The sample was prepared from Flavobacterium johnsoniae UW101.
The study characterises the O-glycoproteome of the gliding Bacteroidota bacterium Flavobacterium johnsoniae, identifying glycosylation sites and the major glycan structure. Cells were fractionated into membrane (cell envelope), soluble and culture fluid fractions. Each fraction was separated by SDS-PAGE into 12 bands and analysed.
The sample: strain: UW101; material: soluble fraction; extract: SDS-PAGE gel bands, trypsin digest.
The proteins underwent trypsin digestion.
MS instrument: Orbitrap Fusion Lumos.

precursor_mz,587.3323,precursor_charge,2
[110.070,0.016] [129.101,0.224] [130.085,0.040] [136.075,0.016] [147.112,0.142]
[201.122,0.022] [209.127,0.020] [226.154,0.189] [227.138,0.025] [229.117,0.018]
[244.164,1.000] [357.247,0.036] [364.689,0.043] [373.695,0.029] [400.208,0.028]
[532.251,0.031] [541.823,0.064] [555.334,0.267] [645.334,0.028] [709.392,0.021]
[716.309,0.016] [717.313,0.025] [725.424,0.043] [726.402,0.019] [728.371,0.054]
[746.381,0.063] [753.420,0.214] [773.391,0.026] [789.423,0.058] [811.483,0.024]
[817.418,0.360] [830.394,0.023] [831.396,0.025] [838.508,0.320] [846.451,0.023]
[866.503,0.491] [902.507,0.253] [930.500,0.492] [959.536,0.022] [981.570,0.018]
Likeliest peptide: M[Oxidation]RVEITALPK (prob. 99%)
Mods: oxidation on M1 | Error: -7.4 ppm | Backbone bonds with an ion: 6 of 9 | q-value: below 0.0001 | Protein match: Acyl-ACP thioesterase (Fjoh_3454, A5FE97) | Residues: 67-76 | Organism: Flavobacterium johnsoniae | Residues the ladder does not order: M1-E4
Fragment assignments: y2 244.164 | b8 930.500 | b8-CH4SO 866.503 | b7 817.418 | precursor-CH4SO^2 555.334 | a8 902.507 | y1-H2O 129.101 | b7-CH4SO 753.420 | y2-H2O 226.154 | y1 147.112 | b6 746.381 | a7 789.423 | b6-H2O 728.371 | b6-H2O^2 364.689 | y1-NH3 130.085 | y3 357.247 | b4 532.251 | b6^2 373.695 | b7-H2O^2 400.208 | b5 645.334 | y2-NH3 227.138 | internal VE-CO 201.122 | internal VE 229.117